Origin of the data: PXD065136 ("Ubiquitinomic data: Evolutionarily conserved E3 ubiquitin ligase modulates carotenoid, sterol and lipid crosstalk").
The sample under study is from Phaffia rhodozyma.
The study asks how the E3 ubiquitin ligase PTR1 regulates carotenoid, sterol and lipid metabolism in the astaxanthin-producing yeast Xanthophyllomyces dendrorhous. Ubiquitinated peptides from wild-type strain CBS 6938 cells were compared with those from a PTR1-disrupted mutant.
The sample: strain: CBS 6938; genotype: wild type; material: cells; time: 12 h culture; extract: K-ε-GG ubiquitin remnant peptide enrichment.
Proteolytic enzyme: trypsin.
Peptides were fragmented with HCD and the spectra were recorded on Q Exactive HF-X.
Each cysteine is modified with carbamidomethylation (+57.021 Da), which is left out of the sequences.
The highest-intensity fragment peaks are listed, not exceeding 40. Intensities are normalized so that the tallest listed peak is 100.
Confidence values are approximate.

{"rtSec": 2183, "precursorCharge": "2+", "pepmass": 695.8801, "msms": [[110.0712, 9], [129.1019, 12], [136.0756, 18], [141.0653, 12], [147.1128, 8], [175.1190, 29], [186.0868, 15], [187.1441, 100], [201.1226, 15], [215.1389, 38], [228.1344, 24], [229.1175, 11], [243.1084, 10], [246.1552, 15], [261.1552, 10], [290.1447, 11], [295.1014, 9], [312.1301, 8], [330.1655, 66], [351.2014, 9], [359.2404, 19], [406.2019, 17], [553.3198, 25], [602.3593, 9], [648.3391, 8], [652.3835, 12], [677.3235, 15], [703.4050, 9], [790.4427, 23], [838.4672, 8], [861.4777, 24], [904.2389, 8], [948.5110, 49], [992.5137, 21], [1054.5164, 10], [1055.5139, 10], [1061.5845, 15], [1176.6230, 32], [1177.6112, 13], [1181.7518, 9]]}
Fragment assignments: 187.14 a2, 330.17 b3, 948.51 y8, 215.14 b2, 1176.62 y10, 861.48 y7, 790.44 y6, 201.12 internal LS, 1061.58 y9, 129.10 y1-H2O, 229.12 internal LD, 261.16 y2, 602.36 y4, 703.41 y5, 147.11 y1
Sequence: TLDLSASTK(gg)VNK, 0.99
Mods: a diglycine remnant of ubiquitin on K9
Intensity explained: 55%
Cleavages seen: 9 of 11
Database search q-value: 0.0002
Species: Phaffia rhodozyma
Neutral mass: 1389.746 Da
Residues the ladder does not order: T1-L2, K9-V10